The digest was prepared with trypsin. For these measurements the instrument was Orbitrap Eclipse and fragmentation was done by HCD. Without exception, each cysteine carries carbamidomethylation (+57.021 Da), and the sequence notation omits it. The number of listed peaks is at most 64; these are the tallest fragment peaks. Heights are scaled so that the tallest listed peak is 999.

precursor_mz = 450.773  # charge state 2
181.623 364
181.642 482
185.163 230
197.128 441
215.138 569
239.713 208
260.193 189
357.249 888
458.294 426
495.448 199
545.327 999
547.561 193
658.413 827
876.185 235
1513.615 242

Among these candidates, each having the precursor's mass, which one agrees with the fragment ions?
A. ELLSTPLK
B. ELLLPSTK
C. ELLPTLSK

A (ELLSTPLK).

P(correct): 0.99
Interpreted peaks:
- y2, 260.193
- y3, 357.249
- y4, 458.294
- y5, 545.327
- y6, 658.413
- a2, 215.138